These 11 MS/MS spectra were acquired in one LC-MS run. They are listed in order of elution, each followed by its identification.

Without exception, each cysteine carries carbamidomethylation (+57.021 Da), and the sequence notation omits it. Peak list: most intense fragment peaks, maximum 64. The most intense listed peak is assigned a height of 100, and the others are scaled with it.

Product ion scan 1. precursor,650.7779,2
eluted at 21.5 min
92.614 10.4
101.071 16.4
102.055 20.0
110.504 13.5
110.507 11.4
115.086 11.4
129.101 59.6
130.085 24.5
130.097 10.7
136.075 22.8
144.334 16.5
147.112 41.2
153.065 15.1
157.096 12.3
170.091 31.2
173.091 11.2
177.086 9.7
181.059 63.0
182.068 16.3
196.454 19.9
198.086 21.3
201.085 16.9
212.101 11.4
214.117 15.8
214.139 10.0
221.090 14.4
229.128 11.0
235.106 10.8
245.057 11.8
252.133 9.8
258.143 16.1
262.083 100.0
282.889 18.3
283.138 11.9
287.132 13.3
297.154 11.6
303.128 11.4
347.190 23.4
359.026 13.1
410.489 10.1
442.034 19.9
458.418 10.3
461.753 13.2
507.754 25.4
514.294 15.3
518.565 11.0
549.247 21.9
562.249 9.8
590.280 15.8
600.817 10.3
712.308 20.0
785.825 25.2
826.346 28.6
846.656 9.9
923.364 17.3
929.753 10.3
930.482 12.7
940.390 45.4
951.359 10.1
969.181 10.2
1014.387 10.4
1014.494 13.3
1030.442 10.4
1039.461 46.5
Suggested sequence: NM(+15.99)VNNYSDAEK [99%]
From protein: Epsin 2 (EPN2, A0A671YPJ9)
Taxon: Sparus aurata
Peak labels: 262.083 is b2; 129.101 is y1-H2O; 1039.461 is y9; 940.390 is y8; 147.112 is y1; 826.346 is y7; 130.085 is y1-NH3; 347.190 is y3; 136.075 is immonium Y; 549.247 is y5; 198.086 is b2-CH4SO; 102.055 is immonium E; 712.308 is y6; 923.364 is y8-NH3; 258.143 is y2-H2O; 245.057 is b2-NH3; 297.154 is b3-CH4SO

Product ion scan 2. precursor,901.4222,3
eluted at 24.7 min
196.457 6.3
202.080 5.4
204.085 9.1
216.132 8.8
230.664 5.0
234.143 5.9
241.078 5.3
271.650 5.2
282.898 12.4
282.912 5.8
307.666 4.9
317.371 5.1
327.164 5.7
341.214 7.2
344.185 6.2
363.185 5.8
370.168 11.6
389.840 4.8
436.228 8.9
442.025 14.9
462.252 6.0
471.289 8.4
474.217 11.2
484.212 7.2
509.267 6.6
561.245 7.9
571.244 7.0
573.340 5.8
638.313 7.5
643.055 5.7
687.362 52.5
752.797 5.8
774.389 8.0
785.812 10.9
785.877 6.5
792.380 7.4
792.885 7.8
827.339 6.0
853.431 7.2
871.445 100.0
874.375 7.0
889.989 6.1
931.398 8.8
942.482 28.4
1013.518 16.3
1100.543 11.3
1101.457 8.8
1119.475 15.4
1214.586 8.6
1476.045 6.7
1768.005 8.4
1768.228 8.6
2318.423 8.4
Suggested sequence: SKEESPSEGSTPSGQNSAAPSPQVESK [99%]
From protein: Myosin XVIIIA (MYO18A, A0A671WV74)
Taxon: Sparus aurata
Peak labels: 871.445 is y8; 687.362 is y6; 942.482 is y9; 1013.518 is y10; 1119.475 is b11; 370.168 is int PSGQ; 1100.543 is y11; 474.217 is b4; 436.228 is y8^2; 216.132 is b2; 1101.457 is b11-H2O; 931.398 is b9; 1214.586 is y12; 774.389 is y7; 561.245 is b5; 792.885 is y16^2+i; 638.313 is int PSPQVE; 792.380 is y16^2; 853.431 is y8-H2O; 484.212 is int PSGQN; 571.244 is int PSGQNS; 874.375 is b8; 509.267 is int PSPQV; 344.185 is y6^2; 462.252 is y4; 234.143 is y2; 363.185 is y3; 327.164 is b3-H2O; 202.080 is int NS

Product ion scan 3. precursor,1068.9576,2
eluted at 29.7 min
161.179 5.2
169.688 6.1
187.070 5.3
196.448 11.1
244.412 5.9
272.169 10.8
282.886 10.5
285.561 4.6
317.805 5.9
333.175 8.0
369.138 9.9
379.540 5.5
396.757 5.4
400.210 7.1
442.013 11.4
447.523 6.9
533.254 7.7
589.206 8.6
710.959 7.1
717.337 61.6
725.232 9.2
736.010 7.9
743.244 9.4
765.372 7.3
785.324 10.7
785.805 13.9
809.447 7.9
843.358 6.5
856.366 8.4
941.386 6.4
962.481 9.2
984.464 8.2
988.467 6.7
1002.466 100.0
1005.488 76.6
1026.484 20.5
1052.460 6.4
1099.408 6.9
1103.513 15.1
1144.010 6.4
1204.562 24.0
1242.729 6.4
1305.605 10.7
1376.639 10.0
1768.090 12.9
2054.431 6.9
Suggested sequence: EAADSDGDATTTPSTPSAEDAK [90%]
From protein: H/ACA ribonucleoprotein complex subunit DKC1 (dkc1, A0A671YGE6)
Taxon: Sparus aurata
Peak labels: 1002.466 is y10; 717.337 is y7; 1204.562 is y12; 1103.513 is y11; 1305.605 is y13; 1376.639 is y14; 369.138 is b4-H2O; 743.244 is b8-H2O; 589.206 is b6; 984.464 is y10-H2O; 333.175 is y3; 533.254 is y5; 187.070 is int AD

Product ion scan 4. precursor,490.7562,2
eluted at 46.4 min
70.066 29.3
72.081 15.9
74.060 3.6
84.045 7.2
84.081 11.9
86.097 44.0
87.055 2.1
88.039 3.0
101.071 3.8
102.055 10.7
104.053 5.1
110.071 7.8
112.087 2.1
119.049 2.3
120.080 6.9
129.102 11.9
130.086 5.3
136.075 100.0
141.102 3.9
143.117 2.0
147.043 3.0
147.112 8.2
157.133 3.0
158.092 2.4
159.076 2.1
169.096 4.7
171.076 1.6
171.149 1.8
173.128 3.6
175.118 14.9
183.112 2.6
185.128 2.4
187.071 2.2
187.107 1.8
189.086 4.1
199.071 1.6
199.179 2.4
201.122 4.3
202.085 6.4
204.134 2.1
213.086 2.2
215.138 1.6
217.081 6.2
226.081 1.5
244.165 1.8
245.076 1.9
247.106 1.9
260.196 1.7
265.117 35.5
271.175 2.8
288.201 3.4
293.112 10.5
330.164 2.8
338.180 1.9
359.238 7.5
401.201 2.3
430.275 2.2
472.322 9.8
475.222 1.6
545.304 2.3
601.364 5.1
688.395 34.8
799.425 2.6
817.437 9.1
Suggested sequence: YESELAIR [99%]
From protein: Keratin 18a, tandem duplicate 1 (LOC115585319, A0A671U6B7)
Taxon: Sparus aurata
Peak labels: 136.075 is immonium Y; 86.097 is immonium L/I; 265.117 is a2; 688.395 is y6; 175.118 is y1; 102.055 is immonium E; 293.112 is b2; 472.322 is y4; 817.437 is y7; 359.238 is y3; 84.045 is immonium E-H2O; 217.081 is int ES; 601.364 is y5; 189.086 is int ES-CO; 288.201 is y2; 157.133 is int LA-CO; 271.175 is y2-NH3; 330.164 is int SEL; 799.425 is y7-H2O; 158.092 is y1-NH3; 185.128 is int LA; 401.201 is int SELA; 112.087 is immonium R-NH3; 199.071 is int ES-H2O

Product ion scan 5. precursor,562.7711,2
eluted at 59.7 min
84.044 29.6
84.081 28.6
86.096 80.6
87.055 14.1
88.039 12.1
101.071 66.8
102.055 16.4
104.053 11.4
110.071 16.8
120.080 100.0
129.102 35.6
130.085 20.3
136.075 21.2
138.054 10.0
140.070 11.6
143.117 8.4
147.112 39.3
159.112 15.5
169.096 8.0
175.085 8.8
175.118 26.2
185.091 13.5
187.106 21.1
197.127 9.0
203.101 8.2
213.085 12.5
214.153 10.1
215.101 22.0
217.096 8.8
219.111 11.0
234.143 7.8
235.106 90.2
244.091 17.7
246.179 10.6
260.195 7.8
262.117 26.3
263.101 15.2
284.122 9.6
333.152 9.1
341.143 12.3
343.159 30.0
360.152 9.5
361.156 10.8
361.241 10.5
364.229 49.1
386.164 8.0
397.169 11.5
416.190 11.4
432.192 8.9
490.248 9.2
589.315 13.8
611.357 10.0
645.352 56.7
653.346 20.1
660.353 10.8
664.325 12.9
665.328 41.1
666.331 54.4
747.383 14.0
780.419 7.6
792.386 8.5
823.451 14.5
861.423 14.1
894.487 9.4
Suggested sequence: DFNSAVDEVK isolated at M+1 [85%]
Peak labels: 120.080 is immonium F; 235.106 is a2; 147.112 is y1; 129.102 is y1-H2O; 84.044 is immonium E-H2O; 84.081 is immonium K-NH3; 130.085 is y1-NH3; 102.055 is immonium E; 263.101 is b2; 87.055 is immonium N; 861.423 is y8; 747.383 is y7; 589.315 is y5; 88.039 is a1; 660.353 is y6; 246.179 is y2; 490.248 is y4
Likely interfering peptide: GGFAM(+15.99)PSSNIK, charge 2, m/z 562.77; its peaks: 260.195 is y2; 262.117 is b3; 333.152 is b4; 645.352 is y6; 792.386 is y7

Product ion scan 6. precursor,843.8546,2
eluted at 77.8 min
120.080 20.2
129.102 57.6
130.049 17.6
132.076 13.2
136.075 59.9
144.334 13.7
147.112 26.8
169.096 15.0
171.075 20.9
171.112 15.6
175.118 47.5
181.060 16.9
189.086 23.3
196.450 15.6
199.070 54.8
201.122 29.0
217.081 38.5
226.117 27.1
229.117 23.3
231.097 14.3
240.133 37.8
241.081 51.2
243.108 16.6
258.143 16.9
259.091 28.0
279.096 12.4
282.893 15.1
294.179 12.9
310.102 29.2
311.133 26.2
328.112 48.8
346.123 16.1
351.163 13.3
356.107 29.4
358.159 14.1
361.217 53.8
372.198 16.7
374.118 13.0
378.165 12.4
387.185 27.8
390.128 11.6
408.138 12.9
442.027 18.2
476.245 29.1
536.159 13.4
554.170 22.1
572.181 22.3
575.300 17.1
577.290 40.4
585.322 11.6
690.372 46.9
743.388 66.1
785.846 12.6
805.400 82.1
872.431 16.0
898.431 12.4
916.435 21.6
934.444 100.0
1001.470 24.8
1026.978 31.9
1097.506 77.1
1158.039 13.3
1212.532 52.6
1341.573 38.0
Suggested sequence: ESEEDYEDLTDSVR [99%]
From protein: Uncharacterized protein (A0A671Y3M7)
Taxon: Sparus aurata
Peak labels: 934.444 is y8; 805.400 is y7; 1097.506 is y9; 136.075 is immonium Y; 199.070 is b2-H2O; 361.217 is y3; 1212.532 is y10; 241.081 is int EE-H2O; 328.112 is b3-H2O; 175.118 is y1; 690.372 is y6; 577.290 is y5; 217.081 is b2; 1341.573 is y11; 356.107 is int EED-H2O; 476.245 is y4; 201.122 is int DL-CO; 259.091 is int EE; 189.086 is a2; 229.117 is int DL; 572.181 is b5-H2O; 916.435 is y8-H2O; 346.123 is b3; 231.097 is int EE-CO; 358.159 is int EDL; 374.118 is int EED; 408.138 is int EDY; 279.096 is int DY; 390.128 is int EDY-H2O

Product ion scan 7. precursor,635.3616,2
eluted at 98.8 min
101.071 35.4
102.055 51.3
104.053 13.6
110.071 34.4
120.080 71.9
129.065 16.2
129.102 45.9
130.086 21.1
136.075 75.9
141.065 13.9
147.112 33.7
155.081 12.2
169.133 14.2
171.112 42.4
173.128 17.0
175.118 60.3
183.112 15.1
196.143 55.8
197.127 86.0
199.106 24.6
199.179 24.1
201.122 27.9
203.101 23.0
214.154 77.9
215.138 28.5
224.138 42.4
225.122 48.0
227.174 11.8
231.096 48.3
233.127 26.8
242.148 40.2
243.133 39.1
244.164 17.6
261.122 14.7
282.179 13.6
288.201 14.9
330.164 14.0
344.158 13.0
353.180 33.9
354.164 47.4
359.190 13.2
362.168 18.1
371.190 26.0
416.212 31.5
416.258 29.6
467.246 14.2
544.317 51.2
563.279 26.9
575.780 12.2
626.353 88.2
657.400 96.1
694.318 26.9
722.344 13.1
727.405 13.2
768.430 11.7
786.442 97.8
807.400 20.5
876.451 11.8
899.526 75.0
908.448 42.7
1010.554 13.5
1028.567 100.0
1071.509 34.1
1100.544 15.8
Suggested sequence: QLELELQQLR [99%]
From protein: Envoplakin a (evpla, A0A671YGU6)
Taxon: Sparus aurata
Peak labels: 1028.567 is y8; 786.442 is y6; 657.400 is y5; 626.353 is p-H2O^2; 214.154 is a2; 899.526 is y7; 175.118 is y1; 102.055 is immonium E; 544.317 is y4; 225.122 is b2-NH3; 354.164 is b3-NH3; 224.138 is b2-H2O; 242.148 is b2; 243.133 is int LE; 101.071 is a1; 353.180 is b3-H2O; 416.258 is y3; 215.138 is int LE-CO; 371.190 is b3; 288.201 is y2; 467.246 is b4-NH3; 1010.554 is y8-H2O; 768.430 is y6-H2O
Likely interfering peptide: TPYTIMFGPDK, charge 2, m/z 635.31; its peaks: 147.112 is y1; 199.106 is b2; 359.190 is y3; 362.168 is b3; 416.212 is y4; 563.279 is y5; 694.318 is y6; 807.400 is y7; 908.448 is y8; 1071.509 is y9

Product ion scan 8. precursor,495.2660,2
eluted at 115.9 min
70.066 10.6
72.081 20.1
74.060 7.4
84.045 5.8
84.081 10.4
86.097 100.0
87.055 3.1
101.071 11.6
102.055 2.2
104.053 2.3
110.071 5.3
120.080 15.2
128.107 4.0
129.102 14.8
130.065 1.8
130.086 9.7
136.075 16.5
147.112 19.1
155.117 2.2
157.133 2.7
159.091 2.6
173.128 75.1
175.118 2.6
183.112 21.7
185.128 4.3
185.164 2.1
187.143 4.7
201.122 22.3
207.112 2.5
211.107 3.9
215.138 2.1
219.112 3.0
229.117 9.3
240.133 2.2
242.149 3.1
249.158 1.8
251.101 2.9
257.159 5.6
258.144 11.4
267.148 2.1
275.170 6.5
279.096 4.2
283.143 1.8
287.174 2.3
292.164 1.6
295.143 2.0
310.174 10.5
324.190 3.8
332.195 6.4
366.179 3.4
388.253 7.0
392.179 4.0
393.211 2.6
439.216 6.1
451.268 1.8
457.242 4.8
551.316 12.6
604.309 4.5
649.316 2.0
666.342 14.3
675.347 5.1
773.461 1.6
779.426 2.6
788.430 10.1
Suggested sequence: (-17.03)-QVLDYLQK [90%]
From protein: Cytosolic non-specific dipeptidase (CNDP2, A0A671W6L7)
Taxon: Sparus aurata
Peak labels: 86.097 is immonium L/I; 201.122 is int LD-CO; 183.112 is a2; 72.081 is immonium V; 147.112 is y1; 136.075 is immonium Y; 129.102 is y1-H2O; 666.342 is y5; 551.316 is y4; 101.071 is immonium Q; 258.144 is y2-NH3; 84.081 is immonium K-NH3; 130.086 is y1-NH3; 229.117 is int LD; 388.253 is y3; 275.170 is y2; 439.216 is b4; 84.045 is a1; 257.159 is y2-H2O; 279.096 is int DY; 392.179 is int LDY; 211.107 is b2; 324.190 is b3; 242.149 is int LQ; 251.101 is int DY-CO; 779.426 is y6; 649.316 is y5-NH3

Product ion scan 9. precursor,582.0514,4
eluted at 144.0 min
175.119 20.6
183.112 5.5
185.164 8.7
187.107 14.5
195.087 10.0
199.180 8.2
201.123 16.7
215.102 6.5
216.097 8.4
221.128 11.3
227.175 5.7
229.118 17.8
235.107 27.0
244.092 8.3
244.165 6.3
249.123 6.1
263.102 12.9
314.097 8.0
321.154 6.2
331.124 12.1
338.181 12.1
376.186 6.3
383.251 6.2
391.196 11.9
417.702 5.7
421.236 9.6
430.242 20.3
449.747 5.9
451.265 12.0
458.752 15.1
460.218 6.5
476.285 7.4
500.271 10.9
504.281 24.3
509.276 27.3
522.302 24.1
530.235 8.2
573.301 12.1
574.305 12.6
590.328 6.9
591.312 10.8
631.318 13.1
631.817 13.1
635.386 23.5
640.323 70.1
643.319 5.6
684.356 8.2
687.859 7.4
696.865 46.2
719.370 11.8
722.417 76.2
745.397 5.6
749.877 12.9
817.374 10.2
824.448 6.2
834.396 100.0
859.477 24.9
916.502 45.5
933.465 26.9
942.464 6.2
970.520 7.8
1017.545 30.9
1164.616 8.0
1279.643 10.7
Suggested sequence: KFDLSQDVIDFTGHSLALYR [99%]
From protein: Rab GDP dissociation inhibitor (GDI2, A0A671WL85)
Taxon: Sparus aurata
Peak labels: 834.396 is b7; 722.417 is y6; 640.323 is y11^2; 696.865 is y12^2; 916.502 is y8; 1017.545 is y9; 509.276 is y9^2; 235.107 is int FD-CO; 933.465 is b8; 859.477 is y7; 504.281 is b4; 522.302 is y4; 635.386 is y5; 175.119 is y1; 430.242 is y7^2; 229.118 is int DL; 201.123 is int LS; 458.752 is y8^2; 187.107 is int DV-CO; 631.817 is y11-H2O^2+i; 631.318 is y11-H2O^2; 263.102 is int FD; 573.301 is b5-H2O; 338.181 is y2; 331.124 is int SQD; 451.265 is y3; 391.196 is b3; 719.370 is b6; 221.128 is int FT-CO; 500.271 is y9-H2O^2; 591.312 is b5; 1279.643 is y11; 817.374 is b7-NH3; 195.087 is int GH; 421.236 is y7-H2O^2; 216.097 is int SQ; 244.092 is int QD; 1164.616 is y10; 687.859 is y12-H2O^2; 476.285 is a4; 215.102 is int DV; 376.186 is int FDL; 321.154 is y2-NH3; 249.123 is int FT; 449.747 is y8-H2O^2; 417.702 is b7^2; 183.112 is int LS-H2O

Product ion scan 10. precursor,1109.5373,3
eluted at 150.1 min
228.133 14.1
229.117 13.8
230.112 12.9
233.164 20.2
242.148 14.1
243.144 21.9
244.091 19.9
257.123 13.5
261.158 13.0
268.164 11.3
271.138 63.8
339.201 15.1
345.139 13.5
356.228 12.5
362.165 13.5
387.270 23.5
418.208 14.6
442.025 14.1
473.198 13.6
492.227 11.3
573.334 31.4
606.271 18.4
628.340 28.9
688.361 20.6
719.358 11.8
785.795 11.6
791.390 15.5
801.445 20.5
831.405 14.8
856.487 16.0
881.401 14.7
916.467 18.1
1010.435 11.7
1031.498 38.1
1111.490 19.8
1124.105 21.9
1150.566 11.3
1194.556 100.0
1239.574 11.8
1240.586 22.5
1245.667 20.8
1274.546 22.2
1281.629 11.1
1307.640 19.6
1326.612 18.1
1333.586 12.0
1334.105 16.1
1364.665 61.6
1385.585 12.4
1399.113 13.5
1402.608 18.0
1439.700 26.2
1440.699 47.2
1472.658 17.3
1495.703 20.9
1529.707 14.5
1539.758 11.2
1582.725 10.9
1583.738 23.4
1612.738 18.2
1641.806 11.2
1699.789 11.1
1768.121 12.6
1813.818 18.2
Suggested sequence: TDQQPLFSIETVANAESMGIYDDIDADVLR [90%]
Peak labels: 1194.556 is y10; 1364.665 is y12; 1031.498 is y9; 573.334 is y5; 387.270 is y3; 1240.586 is y23-NH3^2; 1495.703 is y13; 688.361 is y6; 801.445 is y7; 1307.640 is y11; 916.467 is y8; 339.201 is int QPL; 473.198 is b4; 345.139 is b3; 257.123 is int ANA; 1582.725 is y14

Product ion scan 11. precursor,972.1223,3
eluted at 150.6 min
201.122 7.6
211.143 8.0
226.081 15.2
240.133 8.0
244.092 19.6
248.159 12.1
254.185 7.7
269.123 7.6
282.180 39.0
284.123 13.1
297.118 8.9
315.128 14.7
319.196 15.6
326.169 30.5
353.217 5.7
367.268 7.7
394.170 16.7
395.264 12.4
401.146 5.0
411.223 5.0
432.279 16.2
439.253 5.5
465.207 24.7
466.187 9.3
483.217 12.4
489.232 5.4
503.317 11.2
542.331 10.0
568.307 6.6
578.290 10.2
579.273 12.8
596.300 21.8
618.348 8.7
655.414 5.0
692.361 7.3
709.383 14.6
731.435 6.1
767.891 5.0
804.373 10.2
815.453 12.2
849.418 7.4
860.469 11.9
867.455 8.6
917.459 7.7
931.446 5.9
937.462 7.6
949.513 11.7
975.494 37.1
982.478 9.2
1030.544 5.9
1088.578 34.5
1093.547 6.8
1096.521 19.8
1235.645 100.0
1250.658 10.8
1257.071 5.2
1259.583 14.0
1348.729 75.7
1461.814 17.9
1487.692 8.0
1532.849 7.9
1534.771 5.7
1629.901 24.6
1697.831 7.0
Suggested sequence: EASMMEYVLYPLDLYNDSANYALTK [90%]
From protein: Cytoplasmic FMR1-interacting protein (CYFIP1, A0A671VRQ2)
Taxon: Sparus aurata
Peak labels: 1096.521 is y10; 432.279 is y4; 709.383 is y6; 1259.583 is y11; 248.159 is y2; 982.478 is y9; 867.455 is y8; 1487.692 is y13; 849.418 is y15^2; 692.361 is y6-NH3; 1697.831 is y15; 401.146 is b4-H2O
Likely interfering peptide: ENAPAIIFIDEIDAIATK, charge 2, m/z 972.52; its peaks: 244.092 is b2; 315.128 is b3; 319.196 is y3; 483.217 is b5; 503.317 is y5; 596.300 is b6; 860.469 is y8; 975.494 is y9; 1088.578 is y10; 1235.645 is y11; 1348.729 is y12; 1461.814 is y13; 1532.849 is y14; 1629.901 is y15

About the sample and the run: Taxonomy: Sparus aurata. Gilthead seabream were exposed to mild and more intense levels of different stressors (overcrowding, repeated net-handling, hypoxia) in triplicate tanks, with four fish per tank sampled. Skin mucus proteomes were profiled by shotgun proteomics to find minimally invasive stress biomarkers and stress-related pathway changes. The protein sample was treated with trypsin for digestion. What were the spectra measured on? Q Exactive.